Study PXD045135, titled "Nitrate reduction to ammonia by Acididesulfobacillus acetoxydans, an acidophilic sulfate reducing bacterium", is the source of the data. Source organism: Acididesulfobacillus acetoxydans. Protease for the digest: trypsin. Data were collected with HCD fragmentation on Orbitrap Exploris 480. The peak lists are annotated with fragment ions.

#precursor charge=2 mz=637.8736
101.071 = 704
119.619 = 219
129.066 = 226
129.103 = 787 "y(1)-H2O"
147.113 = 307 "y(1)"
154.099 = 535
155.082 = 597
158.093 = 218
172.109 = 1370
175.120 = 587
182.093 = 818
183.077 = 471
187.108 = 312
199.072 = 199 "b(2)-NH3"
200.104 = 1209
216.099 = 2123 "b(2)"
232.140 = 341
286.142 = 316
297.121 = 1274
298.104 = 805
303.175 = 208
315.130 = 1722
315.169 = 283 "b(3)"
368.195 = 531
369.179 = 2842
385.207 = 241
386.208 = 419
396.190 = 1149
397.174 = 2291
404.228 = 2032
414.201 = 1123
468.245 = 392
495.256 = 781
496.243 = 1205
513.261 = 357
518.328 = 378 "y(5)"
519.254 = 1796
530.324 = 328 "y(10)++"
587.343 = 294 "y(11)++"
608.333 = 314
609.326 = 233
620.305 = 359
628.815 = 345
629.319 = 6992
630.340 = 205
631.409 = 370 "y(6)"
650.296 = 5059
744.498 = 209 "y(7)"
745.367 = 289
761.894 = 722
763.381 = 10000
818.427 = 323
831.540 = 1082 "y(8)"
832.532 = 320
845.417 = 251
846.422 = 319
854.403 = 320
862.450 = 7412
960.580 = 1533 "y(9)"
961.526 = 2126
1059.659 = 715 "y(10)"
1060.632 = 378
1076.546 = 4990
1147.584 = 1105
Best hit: TNVESLISKGVK
Posterior probability: 90%
Molecular formula: C55H99N15O19; Theoretical neutral mass: 1273.7242 Da; Intensity explained: 11%; Cleavages seen: 8 of 11; Protein match: Multiple sugar-binding periplasmic receptor ChvE (DEACI_0417, A0A8S0WW24); Protein positions: 88-99; Species: Acididesulfobacillus acetoxydans; Observed mass: 1273.733 Da; Order not shown by the fragments: S8-V11
Another precursor seems to contribute: QADVVLMDTAGR (2+), giving y(1) 175.120, b(2) 200.104, y(2) 232.140, b(3) 315.130, y(4) 404.228, b(4) 414.201, y(5) 519.254, y(6) 650.296, y(7) 763.381, y(8) 862.450, y(10) 1076.546, y(11) 1147.584